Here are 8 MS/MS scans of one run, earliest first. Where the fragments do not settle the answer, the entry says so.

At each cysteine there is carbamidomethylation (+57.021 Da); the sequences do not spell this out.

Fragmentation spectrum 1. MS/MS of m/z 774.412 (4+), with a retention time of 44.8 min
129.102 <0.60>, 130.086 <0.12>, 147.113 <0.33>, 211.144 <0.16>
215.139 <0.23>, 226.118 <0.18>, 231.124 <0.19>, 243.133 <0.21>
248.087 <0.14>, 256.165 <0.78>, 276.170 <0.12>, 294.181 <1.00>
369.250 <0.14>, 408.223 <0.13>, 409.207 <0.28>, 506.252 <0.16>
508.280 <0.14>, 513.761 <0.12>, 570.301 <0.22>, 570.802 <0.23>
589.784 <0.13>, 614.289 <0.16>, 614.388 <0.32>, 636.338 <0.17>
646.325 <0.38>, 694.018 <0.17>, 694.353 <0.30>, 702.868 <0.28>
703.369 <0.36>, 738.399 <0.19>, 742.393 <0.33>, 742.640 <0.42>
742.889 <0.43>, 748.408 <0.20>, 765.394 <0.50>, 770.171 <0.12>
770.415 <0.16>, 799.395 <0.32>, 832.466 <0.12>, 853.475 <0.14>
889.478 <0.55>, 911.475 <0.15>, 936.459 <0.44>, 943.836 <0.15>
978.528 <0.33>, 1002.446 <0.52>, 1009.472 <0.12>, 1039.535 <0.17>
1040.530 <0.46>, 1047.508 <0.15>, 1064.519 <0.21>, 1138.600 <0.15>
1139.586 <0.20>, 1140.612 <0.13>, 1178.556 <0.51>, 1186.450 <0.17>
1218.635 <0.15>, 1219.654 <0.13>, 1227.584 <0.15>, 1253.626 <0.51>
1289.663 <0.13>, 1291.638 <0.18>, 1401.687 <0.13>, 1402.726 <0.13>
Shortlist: {"KHFEANNGKLPDNKVIASELGSMPELKK": "very likely"}
PTMs: none | Bond coverage: 10 of 27 | Protein: Leucine--tRNA ligase, cytoplasmic (LARS1, Q9P2J5) | Position in protein: 957-984 | Species: Homo sapiens
Interpreted peaks: 129.102: y1-18 | 889.478: y8 | 742.889: y27(4+) 2nd isotope | 742.640: y27(4+) isotope | 978.528: y18(2+) | 147.113: y1 | 742.393: y27(4+) | 614.388: y5 | 570.802: b10(2+) isotope | 570.301: b10(2+) | 1139.586: b10 | 636.338: y12-18(2+) | 770.415: precursor-17(4+) isotope | 1218.635: y11 | 943.836: y26(3+) | 408.223: y7-17(2+) | 1289.663: y12 | 770.171: precursor-17(4+) | 832.466: y7 | 513.761: b9(2+) | 130.086: y1-17 | 1009.472: b9-17
Another precursor seems to contribute: AALLNQHYQVNFK [z=2] - 256.165: b3 | 294.181: y2 | 369.250: b4 | 748.408: b7 | 911.475: b8 | 1039.535: b9 | 1138.600: b10

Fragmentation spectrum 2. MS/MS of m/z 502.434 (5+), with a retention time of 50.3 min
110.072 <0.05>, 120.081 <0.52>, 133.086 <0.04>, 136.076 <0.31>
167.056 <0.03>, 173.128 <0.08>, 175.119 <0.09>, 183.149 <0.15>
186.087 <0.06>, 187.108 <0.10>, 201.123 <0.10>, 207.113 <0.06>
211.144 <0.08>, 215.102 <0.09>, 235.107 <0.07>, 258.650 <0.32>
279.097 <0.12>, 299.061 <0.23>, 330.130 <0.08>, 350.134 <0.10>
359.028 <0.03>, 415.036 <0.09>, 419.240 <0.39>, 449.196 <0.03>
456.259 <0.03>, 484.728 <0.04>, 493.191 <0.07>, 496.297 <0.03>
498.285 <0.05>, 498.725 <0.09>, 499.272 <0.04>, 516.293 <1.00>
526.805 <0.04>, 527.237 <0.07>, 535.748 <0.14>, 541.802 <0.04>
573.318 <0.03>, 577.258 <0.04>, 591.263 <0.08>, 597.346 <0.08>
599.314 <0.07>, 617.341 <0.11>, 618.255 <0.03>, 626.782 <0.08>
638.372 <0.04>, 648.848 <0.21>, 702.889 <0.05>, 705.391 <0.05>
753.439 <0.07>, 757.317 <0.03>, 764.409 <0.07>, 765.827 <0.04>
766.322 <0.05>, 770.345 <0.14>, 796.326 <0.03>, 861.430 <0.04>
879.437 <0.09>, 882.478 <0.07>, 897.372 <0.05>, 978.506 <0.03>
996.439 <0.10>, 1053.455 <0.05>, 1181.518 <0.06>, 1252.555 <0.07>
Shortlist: {"VTYHPDGPEGQAYDVDFTPPFR": "near certain"}
PTMs: none | Bond coverage: 13 of 21 | Protein: Lysine--tRNA ligase (KARS1, Q15046) | Position in protein: 371-392 | Species: Homo sapiens
Interpreted peaks: 516.293: y4 | 120.081: immonium F | 419.240: y3 | 258.650: y4(2+) | 136.076: immonium Y | 770.345: b7 | 279.097: YD internal | 617.341: y5 | 996.439: b9 | 201.123: b2 | 350.134: AYD internal | 187.108: DV-28 internal | 175.119: y1 | 498.725: b9(2+) | 879.437: y7 | 215.102: DV internal | 626.782: b12(2+) | 591.263: b11(2+) | 330.130: DVD internal | 173.128: a2 | 1252.555: b12 | 764.409: y6 | 527.237: b10(2+) | 235.107: AY internal | 493.191: YDVD internal | 186.087: GQ internal | 1181.518: b11 | 207.113: AY-28 internal | 1053.455: b10 | 110.072: immonium H | 766.322: b14(2+) isotope | 498.285: y4-18 | 765.827: b14(2+) | 499.272: y4-17 | 861.430: y7-18 | 757.317: b14-17(2+) | 978.506: y8
Another precursor seems to contribute: PIVDSIEGVTHALR [z=3] - 211.144: b2 | 496.297: y4 | 597.346: y5 | 753.439: y7 | 882.478: y8

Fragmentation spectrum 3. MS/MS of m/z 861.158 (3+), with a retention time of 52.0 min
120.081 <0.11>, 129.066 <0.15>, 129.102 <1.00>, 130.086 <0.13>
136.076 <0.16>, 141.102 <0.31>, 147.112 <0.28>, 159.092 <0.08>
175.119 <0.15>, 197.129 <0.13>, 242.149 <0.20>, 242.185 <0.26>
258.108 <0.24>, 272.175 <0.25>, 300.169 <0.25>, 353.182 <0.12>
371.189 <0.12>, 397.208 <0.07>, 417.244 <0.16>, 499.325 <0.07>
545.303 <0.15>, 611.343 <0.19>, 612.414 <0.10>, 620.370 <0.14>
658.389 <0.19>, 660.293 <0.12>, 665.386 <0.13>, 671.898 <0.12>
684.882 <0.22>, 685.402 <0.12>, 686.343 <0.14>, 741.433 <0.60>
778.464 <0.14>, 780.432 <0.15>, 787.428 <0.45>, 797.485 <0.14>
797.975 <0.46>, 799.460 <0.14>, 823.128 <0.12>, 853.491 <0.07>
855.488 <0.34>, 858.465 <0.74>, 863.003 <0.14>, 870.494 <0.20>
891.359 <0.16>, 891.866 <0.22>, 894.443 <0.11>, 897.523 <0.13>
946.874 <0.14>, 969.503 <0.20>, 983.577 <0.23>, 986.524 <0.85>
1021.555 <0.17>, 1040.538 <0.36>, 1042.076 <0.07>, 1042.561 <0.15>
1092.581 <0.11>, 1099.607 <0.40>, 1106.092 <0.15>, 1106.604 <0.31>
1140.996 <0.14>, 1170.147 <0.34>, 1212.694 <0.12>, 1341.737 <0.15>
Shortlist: {"LKKEIEELKQELIQAEIQNGVK selected as M+1": "very likely"}
PTMs: none | Bond coverage: 17 of 21 | Protein: Aminoacyl tRNA synthase complex-interacting multifunctional protein 1 (AIMP1, Q12904) | Position in protein: 55-76 | Species: Homo sapiens
Interpreted peaks: 129.102: y1-18 | 986.524: y9 | 858.465: y8 | 741.433: b12(2+) | 797.975: b13(2+) | 787.428: y7 | 1099.607: y10 | 1170.147: y20(2+) | 147.112: y1 | 242.185: b2 | 258.108: QE internal | 983.577: b8 | 684.882: b11(2+) | 870.494: b7 | 969.503: y9-17 | 242.149: IQ internal | 658.389: y6 | 417.244: y4 | 545.303: y5 | 1341.737: y12 | 780.432: y20(3+) | 1106.092: y19(2+) | 620.370: b10(2+) | 799.460: y14(2+) | 130.086: y1-17 | 897.523: b15(2+) | 1212.694: y11 | 823.128: y21(3+) | 612.414: b5 | 853.491: b14-17(2+) | 499.325: b4

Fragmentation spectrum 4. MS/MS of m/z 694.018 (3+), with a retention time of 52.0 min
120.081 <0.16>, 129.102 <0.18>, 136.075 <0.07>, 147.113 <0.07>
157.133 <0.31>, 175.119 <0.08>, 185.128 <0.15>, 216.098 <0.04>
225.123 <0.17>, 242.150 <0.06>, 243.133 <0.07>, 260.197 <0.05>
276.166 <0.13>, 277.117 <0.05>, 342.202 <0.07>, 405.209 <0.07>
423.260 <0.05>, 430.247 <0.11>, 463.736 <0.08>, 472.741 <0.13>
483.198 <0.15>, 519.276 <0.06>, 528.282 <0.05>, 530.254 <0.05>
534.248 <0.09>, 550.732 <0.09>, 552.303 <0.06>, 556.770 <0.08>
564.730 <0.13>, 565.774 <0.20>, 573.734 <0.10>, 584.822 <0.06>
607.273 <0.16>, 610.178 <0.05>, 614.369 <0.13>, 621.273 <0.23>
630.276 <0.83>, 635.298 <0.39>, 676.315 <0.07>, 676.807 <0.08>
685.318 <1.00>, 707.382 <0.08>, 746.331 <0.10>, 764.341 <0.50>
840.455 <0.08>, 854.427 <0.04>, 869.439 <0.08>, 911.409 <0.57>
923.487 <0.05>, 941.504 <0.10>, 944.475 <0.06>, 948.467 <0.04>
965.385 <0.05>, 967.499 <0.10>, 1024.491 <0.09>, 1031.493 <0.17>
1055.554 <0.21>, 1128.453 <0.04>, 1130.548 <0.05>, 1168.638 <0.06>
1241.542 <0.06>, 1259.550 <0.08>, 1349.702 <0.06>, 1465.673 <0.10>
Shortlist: {"ALGMKLPETNLFETEETR selected as M+1": "very likely"}
PTMs: none | Bond coverage: 13 of 17 | Protein: Lysine--tRNA ligase (KARS1, Q15046) | Position in protein: 403-420 | Species: Homo sapiens
Interpreted peaks: 911.409: y7 | 764.341: y6 | 635.298: y5 | 157.133: a2 | 1055.554: b10 | 120.081: immonium F | 185.128: b2 | 614.369: b6 | 276.166: y2 | 430.247: LGMK internal | 941.504: b9 | 746.331: y6-18 | 1465.673: y12 | 1024.491: y8 | 534.248: y4 | 175.119: y1 | 840.455: b8 | 405.209: y3 | 1168.638: b11 | 519.276: b10-18(2+) | 242.150: b3 | 584.822: b11(2+) | 528.282: b10(2+) | 277.117: FE internal | 216.098: TN internal

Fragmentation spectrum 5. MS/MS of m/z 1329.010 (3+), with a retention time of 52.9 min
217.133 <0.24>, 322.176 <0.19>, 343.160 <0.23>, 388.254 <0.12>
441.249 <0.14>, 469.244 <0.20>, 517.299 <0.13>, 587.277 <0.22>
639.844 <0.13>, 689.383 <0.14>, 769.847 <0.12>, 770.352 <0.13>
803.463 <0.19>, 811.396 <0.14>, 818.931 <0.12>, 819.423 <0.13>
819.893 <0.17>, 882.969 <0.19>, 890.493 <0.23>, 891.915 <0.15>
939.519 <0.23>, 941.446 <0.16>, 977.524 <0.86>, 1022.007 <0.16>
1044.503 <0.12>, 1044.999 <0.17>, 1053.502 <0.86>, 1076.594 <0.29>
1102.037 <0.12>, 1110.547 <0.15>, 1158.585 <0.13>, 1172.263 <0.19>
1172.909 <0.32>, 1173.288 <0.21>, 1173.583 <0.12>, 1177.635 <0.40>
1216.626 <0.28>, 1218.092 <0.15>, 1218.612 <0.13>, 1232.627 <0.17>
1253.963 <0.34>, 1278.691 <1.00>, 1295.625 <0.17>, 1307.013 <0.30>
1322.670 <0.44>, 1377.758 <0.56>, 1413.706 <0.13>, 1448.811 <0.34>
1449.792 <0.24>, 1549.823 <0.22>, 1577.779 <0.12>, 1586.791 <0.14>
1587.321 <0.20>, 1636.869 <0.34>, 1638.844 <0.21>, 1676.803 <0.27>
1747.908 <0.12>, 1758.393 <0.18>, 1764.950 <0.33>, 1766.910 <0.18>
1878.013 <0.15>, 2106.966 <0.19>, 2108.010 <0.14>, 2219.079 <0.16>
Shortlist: {"Q[Deamidated]IPFPSGTPLHANSMVSENVIQSTAVTTVSSGTKEQIK": "likely", "QIPFPSGTPLHAN[Deamidated]SMVSENVIQSTAVTTVSSGTKEQIK": "long shot", "QIPFPSGTPLHANSMVSEN[Deamidated]VIQSTAVTTVSSGTKEQIK": "long shot"}
Protein: Aminoacyl tRNA synthase complex-interacting multifunctional protein 1 (AIMP1, Q12904) | Position in protein: 77-114 | Species: Homo sapiens
Interpreted peaks (first sequence): 1278.691: y12 | 977.524: y9 | 1377.758: y13 | 1177.635: y11 | 1448.811: y14 | 1636.869: y16 | 1764.950: y17 | 1076.594: y10 | 343.160: ENV internal | 939.519: y18(2+) | 890.493: y8 | 1549.823: y15 | 469.244: b4-18 | 882.969: y17(2+) | 322.176: b3-18 | 803.463: y7 | 1295.625: b25-18(2+) | 1878.013: y18 | 689.383: y13(2+) | 2108.010: b20 | 811.396: b8-18 | 517.299: y4 | 1218.612: b23(2+) | 1158.585: b11-18 | 639.844: y12(2+) | 818.931: y16(2+) | 1747.908: y17-17 | 1102.037: b21-18(2+) | 388.254: y3

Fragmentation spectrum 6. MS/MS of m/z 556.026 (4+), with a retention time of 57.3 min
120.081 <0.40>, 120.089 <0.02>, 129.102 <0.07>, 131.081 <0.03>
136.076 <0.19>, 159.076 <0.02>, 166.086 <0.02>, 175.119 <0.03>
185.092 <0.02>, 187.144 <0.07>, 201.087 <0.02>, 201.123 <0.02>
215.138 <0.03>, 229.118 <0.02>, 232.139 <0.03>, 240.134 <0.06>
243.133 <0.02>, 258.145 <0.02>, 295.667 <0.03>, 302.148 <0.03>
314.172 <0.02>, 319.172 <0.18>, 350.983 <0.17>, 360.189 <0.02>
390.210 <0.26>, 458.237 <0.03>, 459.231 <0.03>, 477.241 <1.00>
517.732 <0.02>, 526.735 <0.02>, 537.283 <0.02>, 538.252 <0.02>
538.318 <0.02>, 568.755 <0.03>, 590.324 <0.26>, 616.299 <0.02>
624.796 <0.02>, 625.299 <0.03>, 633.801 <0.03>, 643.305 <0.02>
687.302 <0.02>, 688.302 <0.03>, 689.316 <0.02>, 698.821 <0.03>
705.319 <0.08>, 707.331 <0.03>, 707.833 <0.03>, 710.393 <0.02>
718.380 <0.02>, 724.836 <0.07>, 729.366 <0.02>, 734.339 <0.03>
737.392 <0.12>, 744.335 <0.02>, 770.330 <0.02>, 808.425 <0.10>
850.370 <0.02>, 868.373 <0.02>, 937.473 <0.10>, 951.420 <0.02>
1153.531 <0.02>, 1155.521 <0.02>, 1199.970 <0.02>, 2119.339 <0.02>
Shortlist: {"EKFAGGDYTTTIEAFISASGR": "near certain"}
PTMs: none | Bond coverage: 12 of 20 | Protein: Bifunctional glutamate/proline--tRNA ligase (EPRS1, P07814) | Position in protein: 1214-1234 | Species: Homo sapiens
Interpreted peaks: 477.241: y5 | 120.081: immonium F | 590.324: y6 | 390.210: y4 | 136.076: immonium Y | 319.172: y3 | 737.392: y7 | 937.473: y9 | 808.425: y8 | 705.319: b7 | 187.144: TI-28 internal | 240.134: b2-18 | 232.139: y2 | 707.833: b13(2+) isotope | 734.339: b14-17(2+) | 707.331: b13(2+) | 295.667: y6(2+) | 302.148: y3-17 | 458.237: b4-18 | 175.119: y1 | 215.138: TI internal | 131.081: SA-28 internal | 688.302: b7-17 | 633.801: b12-18(2+) | 698.821: b13-17(2+) | 201.123: IS internal | 868.373: b8 | 314.172: IEA internal | 951.420: b9-18 | 243.133: IE internal | 850.370: b8-18 | 201.087: EA internal | 159.076: SA internal | 687.302: b7-18 | 258.145: b2 | 526.735: b10-18(2+)

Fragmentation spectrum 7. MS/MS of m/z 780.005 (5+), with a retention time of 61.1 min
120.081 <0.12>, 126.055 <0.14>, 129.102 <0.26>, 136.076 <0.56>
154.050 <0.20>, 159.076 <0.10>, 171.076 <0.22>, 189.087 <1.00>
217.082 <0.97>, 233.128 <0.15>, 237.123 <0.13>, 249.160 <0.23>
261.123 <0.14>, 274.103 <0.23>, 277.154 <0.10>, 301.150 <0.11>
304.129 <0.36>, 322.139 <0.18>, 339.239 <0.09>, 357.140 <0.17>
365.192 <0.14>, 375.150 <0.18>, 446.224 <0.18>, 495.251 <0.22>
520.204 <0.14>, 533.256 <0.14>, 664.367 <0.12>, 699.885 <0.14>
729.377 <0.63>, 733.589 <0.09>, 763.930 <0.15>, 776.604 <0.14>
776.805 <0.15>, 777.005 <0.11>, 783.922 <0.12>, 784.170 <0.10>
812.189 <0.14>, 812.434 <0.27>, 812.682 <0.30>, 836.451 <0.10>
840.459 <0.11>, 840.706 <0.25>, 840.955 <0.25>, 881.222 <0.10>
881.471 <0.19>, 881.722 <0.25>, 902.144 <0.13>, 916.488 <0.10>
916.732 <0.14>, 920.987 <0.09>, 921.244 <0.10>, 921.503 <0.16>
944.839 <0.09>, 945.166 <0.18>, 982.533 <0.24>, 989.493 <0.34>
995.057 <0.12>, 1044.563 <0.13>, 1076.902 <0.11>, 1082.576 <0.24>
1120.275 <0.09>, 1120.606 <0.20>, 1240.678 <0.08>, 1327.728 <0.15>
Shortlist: {"SEGTYLNSVIESHTEFIFTTIKAPLKPYPVSPSDK": "very likely"}
PTMs: none | Bond coverage: 16 of 34 | Protein: Isoleucine--tRNA ligase, cytoplasmic (IARS1, P41252) | Position in protein: 1017-1051 | Species: Homo sapiens
Interpreted peaks: 189.087: a2 | 217.082: b2 | 729.377: y7 | 136.076: immonium Y | 304.129: GTY-18 internal | 989.493: y9 | 129.102: y1-18 | 1082.576: y29(3+) | 982.533: y26(3+) | 249.160: YL-28 internal | 274.103: b3 | 495.251: y9(2+) | 1120.606: y30(3+) isotope | 945.166: y25(3+) isotope | 322.139: GTY internal | 446.224: y4 | 375.150: b4 | 357.140: b4-18 | 776.805: precursor-17(5+) isotope | 233.128: PY-28 internal | 1327.728: y12 | 763.930: y14(2+) | 776.604: precursor-17(5+) | 699.885: y13(2+) | 365.192: y7(2+) | 533.256: y5 | 520.204: b5-18 | 261.123: PY internal | 1044.563: y28(3+) | 664.367: y12(2+) | 995.057: y18(2+) | 120.081: immonium F | 777.005: precursor-17(5+) 2nd isotope | 301.150: NSV internal | 277.154: YL internal | 159.076: GT internal | 944.839: y25(3+) | 339.239: PLK internal | 1120.275: y30(3+)

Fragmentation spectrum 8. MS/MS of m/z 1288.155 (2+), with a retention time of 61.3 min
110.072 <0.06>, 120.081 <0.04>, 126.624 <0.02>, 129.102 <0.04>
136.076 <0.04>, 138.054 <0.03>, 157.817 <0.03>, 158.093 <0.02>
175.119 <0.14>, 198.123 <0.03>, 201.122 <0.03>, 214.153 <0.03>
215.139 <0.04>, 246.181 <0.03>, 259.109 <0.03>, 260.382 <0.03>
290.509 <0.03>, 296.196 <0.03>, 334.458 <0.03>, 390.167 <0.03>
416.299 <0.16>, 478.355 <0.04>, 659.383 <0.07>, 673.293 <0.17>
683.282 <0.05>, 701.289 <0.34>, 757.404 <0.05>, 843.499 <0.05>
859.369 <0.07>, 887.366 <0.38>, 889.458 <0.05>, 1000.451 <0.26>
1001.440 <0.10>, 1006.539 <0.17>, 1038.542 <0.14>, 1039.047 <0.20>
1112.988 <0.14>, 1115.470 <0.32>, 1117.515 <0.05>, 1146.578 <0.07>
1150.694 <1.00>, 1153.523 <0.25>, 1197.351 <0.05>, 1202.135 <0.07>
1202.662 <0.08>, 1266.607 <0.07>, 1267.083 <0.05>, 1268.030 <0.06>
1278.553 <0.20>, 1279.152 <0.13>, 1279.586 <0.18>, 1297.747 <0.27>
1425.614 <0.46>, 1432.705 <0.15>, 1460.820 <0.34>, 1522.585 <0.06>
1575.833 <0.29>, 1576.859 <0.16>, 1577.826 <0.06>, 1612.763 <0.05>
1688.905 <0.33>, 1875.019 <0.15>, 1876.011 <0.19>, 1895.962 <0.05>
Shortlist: {"FSEAEHWLDYFPPLAIQDLKR": "near certain"}
PTMs: none | Bond coverage: 11 of 20 | Protein: Leucine--tRNA ligase, cytoplasmic (LARS1, Q9P2J5) | Position in protein: 174-194 | Species: Homo sapiens
Interpreted peaks: 1150.694: y10 | 1425.614: b11 | 887.366: b7 | 1460.820: y12 | 701.289: b6 | 1688.905: y14 | 1115.470: b9 | 1575.833: y13 | 1297.747: y11 | 1000.451: b8 | 1278.553: b10 | 1876.011: y15 isotope | 673.293: a6 | 1006.539: y16(2+) | 416.299: y3 | 1875.019: y15 | 175.119: y1 | 1279.152: precursor-18(2+) | 859.369: a7 | 659.383: y5 | 110.072: immonium H | 843.499: y7 | 683.282: b6-18 | 120.081: immonium F | 136.076: immonium Y | 158.093: y1-17

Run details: Material from Homo sapiens was analysed. Enzyme: trypsin. Fragmentation was done with HCD.